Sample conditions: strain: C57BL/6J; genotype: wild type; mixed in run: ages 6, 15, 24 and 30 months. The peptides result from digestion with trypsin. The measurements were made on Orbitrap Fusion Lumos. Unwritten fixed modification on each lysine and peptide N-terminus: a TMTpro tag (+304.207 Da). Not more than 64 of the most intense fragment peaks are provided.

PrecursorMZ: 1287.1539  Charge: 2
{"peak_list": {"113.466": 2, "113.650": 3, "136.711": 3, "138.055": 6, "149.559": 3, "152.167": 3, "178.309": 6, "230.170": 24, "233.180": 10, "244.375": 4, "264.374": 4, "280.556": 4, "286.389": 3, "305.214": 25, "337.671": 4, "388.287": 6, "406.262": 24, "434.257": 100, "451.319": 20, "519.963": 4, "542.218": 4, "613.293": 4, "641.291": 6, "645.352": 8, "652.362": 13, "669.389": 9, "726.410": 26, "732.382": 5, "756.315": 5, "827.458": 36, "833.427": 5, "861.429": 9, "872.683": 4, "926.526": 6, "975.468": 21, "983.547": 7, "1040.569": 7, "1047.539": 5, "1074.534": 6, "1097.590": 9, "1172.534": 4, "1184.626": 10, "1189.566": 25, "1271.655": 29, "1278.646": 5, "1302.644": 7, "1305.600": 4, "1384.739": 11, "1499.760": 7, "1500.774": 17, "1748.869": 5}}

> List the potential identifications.
EPNSENVDISSGGGVTGW(diox)K (90%)

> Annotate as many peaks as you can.
305.214 tag ion, 406.262 a(1), 434.257 b(1), 451.319 y(1), 542.218 int. PNSEN, 641.291 int. PNSENV, 645.352 b(3), 652.362 y(2)-NH3, 669.389 y(2), 726.410 y(3), 732.382 b(4), 827.458 y(4), 833.427 a(5), 861.429 b(5), 926.526 y(5), 975.468 b(6), 983.547 y(6), 1040.569 y(7), 1074.534 b(7), 1097.590 y(8), 1172.534 b(8)-NH3, 1184.626 y(9), 1189.566 b(8), 1271.655 y(10), 1278.646 prec-NH3++, 1302.644 b(9), 1384.739 y(11), 1499.760 y(12)

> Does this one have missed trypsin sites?
The peptide contains none.

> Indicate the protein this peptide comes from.
Ras-related protein Rab-10 (Rab10, P61027), residues 178 to 196.

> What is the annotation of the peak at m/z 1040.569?
The peak at m/z 1040.569 belongs to y(7), i.e. the last 7 residues (GGVTGWK), charge 1+.